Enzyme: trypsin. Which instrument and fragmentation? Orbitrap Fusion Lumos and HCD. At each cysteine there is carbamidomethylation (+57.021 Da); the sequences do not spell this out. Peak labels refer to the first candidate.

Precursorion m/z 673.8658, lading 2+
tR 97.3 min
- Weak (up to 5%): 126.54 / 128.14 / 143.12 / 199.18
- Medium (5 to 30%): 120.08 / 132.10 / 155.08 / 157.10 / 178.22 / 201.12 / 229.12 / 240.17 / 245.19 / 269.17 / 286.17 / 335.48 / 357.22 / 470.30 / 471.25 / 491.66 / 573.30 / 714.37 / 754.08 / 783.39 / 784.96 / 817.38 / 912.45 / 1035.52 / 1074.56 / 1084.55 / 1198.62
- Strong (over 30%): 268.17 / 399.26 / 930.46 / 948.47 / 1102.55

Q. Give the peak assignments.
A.
y4 399.26
b11 1102.55
int(PGL) 268.17
b9-H2O 930.46
b9 948.47
int(PG) 155.08
y2 245.19
b11-H2O 1084.55
y1 132.10
Imm-F 120.08
int(SL) 201.12
a11 1074.56
b7 714.37
b8-H2O 783.39
b5 470.30
int(LLED) 471.25
b4 357.22
b2 157.10

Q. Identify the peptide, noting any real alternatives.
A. VGSLLEDSFPGLL
Probability: 0.99
Other possibilities: none

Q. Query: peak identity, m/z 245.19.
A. At m/z 245.19: y2, corresponding to the last 2 residues (LL), charge 1+.

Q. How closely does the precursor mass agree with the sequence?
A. With a calculated m/z of 673.8637, the error comes to +3.1 ppm.